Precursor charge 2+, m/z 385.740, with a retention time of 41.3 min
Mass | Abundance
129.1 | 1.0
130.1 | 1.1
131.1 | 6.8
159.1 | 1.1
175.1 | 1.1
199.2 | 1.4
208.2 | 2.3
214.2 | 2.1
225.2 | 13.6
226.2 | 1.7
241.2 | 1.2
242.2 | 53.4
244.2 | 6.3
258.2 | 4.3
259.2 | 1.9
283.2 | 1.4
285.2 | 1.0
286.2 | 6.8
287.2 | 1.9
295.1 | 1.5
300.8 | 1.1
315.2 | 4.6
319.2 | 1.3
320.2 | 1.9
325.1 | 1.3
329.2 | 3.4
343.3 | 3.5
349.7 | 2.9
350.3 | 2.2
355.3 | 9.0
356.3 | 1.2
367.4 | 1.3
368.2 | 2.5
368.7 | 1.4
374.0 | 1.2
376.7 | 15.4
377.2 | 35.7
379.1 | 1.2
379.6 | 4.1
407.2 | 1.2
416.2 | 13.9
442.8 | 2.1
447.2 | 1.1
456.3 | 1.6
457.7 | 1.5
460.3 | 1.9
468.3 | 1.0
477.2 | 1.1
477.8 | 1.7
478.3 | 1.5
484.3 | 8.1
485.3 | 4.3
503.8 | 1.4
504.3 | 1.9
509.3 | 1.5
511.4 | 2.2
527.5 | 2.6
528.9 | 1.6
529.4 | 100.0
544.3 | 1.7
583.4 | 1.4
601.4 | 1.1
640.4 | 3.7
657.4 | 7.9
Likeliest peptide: LQLTAPK (confidence 99%)
Modified residues: none
Molecular formula: C35H63N9O10
Share of listed intensity explained: 69%
Protein match: Nucleoplasmin-like domain-containing protein (AB1Y20_009042, A0AB34K3V6)
Residues: 83-89
Neutral mass: 769.465 Da
Order taken from the database: P6-K7
Explained peaks:
- y_5, 529.4
- b_2, 242.2
- precursor-H2O²⁺, 377.2
- y_4, 416.2
- b_2-NH3, 225.2
- b_3, 355.3
- y_6, 657.4
- y_2, 244.2
- y_3, 315.2
- y_6-NH3, 640.4
- y_6²⁺, 329.2
- b_5, 527.5
- y_5-H2O, 511.4
- a_2, 214.2
- b_3 iso1, 356.3

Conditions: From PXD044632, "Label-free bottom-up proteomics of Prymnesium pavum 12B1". The specimen is from Prymnesium parvum. The sample: strain: 12B1; material: lyophilized cell pellet; extract: tryptic peptides (urea/SDS lysate). Proteins were subjected to digestion with trypsin. Peptides were fragmented with CID and the spectra were recorded on Orbitrap Fusion. Fragment tolerance: 0.5 m/z.